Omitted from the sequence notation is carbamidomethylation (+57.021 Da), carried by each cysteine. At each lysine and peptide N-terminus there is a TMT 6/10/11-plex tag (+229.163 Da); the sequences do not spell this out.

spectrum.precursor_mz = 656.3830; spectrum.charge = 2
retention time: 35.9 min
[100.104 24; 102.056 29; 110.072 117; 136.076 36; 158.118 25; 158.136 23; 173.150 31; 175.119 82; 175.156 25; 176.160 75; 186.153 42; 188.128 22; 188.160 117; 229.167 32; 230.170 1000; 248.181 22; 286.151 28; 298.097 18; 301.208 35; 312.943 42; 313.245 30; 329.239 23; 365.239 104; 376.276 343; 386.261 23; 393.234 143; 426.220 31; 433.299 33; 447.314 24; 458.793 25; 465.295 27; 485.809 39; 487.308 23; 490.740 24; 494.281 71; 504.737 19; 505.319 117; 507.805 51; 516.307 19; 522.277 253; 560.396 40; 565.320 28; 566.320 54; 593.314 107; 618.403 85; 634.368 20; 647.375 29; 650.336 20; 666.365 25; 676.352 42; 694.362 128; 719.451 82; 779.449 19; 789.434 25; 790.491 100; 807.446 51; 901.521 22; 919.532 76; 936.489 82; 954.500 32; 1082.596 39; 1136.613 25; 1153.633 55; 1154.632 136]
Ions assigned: 376.276 -> y1, 505.319 -> y2, 618.403 -> y3, 719.451 -> y4, 790.491 -> y5, 919.532 -> y6, 393.234 -> b1, 522.277 -> b2, 593.314 -> b3, 694.362 -> b4, 807.446 -> b5, 936.489 -> b6, 487.308 -> y2-H2O, 901.521 -> y6-H2O, 676.352 -> b4-H2O, 789.434 -> b5-H2O, 365.239 -> a1, 494.281 -> a2, 565.320 -> a3, 666.365 -> a4, 779.449 -> a5, 647.375 -> parent-H2O^2, 102.056 -> imm E, 136.076 -> imm Y, 230.170 -> tag ion
Match: YEATLEK, firm
Modified residues: only the fixed ones; Chemical formula: C54[13C]8H100N10[15N]2O18; Matched intensity: 66%; Bond coverage: 6 of 6; Precursor neutral mass: 1310.751 Da; Order not shown by the fragments: none

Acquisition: The sample analysed here came from Mus musculus. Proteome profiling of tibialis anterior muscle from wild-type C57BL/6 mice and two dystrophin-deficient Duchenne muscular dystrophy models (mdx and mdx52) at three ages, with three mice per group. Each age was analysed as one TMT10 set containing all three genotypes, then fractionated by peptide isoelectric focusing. Proteins were cut into peptides with trypsin. The peptide ions were fragmented by HCD; the mass spectrometer was Q Exactive.